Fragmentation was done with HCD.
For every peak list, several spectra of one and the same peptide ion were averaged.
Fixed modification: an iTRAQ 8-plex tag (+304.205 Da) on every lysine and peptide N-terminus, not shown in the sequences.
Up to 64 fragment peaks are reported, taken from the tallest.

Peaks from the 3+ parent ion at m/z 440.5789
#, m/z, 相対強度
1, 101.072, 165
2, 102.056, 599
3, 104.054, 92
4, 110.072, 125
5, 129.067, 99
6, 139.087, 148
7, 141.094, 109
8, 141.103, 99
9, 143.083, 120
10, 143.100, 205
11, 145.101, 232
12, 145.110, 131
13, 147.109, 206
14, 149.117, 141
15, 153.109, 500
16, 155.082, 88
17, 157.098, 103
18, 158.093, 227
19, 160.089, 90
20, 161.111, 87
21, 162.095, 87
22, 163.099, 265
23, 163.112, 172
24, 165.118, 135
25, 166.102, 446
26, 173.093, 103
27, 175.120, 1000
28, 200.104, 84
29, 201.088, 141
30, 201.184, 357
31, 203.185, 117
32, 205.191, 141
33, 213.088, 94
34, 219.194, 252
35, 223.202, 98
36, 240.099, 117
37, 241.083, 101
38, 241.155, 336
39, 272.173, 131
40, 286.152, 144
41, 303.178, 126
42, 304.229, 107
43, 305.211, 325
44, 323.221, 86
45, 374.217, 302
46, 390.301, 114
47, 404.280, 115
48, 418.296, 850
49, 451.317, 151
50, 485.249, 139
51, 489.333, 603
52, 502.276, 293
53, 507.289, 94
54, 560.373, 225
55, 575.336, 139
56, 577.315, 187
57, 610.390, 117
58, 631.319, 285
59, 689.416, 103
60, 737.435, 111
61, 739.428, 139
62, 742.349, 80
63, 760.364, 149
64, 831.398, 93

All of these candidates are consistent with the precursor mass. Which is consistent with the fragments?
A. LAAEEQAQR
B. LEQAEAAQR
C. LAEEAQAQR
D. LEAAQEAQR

Answer: A
b and y ions with a match: 11 for A, 4 for B, 7 for C and 6 for D.

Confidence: 99%
Interpreted peaks:
* 101.072 = imm(Q)
* 102.056 = imm(E)
* 158.093 = y1-NH3
* 175.120 = y1
* 286.152 = y2-NH3
* 303.178 = y2
* 305.211 = tag ion
* 374.217 = y3
* 390.301 = a1
* 418.296 = b1
* 485.249 = y4-NH3
* 489.333 = b2
* 502.276 = y4
* 560.373 = b3
* 631.319 = y5
* 689.416 = b4
* 742.349 = y6-H2O
* 760.364 = y6
* 831.398 = y7